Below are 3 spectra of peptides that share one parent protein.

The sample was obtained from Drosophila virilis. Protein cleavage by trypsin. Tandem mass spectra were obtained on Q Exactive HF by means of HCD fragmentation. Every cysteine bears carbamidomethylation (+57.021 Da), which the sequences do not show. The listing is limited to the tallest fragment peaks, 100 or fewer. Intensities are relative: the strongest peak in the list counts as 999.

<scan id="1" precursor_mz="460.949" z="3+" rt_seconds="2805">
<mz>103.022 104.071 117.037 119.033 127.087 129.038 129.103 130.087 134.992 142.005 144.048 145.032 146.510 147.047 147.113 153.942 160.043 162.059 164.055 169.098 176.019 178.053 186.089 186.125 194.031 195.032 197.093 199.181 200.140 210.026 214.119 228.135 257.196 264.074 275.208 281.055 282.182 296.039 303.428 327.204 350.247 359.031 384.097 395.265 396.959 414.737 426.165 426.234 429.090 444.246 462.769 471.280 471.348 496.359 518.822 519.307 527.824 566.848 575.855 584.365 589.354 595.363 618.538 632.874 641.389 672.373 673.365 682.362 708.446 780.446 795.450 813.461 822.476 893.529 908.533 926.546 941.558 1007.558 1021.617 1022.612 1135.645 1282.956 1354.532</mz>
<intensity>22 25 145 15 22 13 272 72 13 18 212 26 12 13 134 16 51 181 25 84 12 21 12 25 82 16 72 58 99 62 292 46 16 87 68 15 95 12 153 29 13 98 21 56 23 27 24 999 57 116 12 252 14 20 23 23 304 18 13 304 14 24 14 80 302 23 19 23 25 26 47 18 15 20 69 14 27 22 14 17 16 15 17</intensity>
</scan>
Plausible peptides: {"VNILIRPDGQKK": "99%"}
Assigned peaks:
mz,ion
129.103,y1-H2O+
130.087,y1-NH3+
147.113,y1+
186.125,a2+
197.093,b2-NH3+
214.119,b2+
257.196,y2-H2O+
275.208,y2+
327.204,b3+
414.737,y7++
462.769,y8-NH3++
471.280,y8++
496.359,internal-ILIR
518.822,y9-H2O++
519.307,y9-NH3++
527.824,y9++
575.855,y10-NH3++
584.365,y10++
632.874,y11-NH3++
641.389,y11++
672.373,y6+
941.558,y8+

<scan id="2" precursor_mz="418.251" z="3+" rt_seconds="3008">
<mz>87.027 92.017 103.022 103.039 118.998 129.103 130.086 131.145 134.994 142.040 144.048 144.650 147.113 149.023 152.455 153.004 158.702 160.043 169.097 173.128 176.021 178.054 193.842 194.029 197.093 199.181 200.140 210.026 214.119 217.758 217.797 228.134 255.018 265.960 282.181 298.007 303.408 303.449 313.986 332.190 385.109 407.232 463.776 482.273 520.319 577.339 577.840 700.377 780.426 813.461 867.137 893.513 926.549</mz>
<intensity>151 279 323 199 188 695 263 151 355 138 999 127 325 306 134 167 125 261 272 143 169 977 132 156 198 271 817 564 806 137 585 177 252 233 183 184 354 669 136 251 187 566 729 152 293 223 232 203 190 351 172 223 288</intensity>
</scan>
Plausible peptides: {"VNILIRPDGQK": "99%"}
Assigned peaks:
mz,ion
129.103,y1-H2O+
130.086,y1-NH3+
147.113,y1+
197.093,b2-NH3+
214.119,b2+
332.190,y3+
407.232,y7++
463.776,y8++
482.273,internal-IRPD
520.319,y9++
577.339,y10++
577.840,y10++ iso1
700.377,y6+
813.461,y7+
926.549,y8+

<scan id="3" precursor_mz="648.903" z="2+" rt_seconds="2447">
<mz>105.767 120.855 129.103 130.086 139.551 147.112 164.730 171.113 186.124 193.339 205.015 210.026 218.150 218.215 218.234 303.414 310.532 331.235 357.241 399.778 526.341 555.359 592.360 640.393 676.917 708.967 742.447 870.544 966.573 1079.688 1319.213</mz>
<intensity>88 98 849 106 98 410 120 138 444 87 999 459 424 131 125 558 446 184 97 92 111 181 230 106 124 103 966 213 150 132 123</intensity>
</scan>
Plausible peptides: {"LGAGKKPQSVLAK": "99%"}
Assigned peaks:
mz,ion
129.103,y1-H2O+
130.086,y1-NH3+
147.112,y1+
171.113,b2+
218.150,y2+
331.235,y3+
555.359,b6+
592.360,y12++
640.393,parent-NH3++
742.447,y7+
870.544,y8+
966.573,b10+

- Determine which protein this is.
  Large ribosomal subunit protein uL23 N-terminal domain-containing protein (Dvir\GJ12535, B4LBU6).

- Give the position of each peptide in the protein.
  LGAGKKPQSVLAK (92-104), VNILIRPDGQK (244-254), VNILIRPDGQKK (244-255).

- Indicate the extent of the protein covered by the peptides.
  The peptides cover 25 of the 276 residues, i.e. 9%.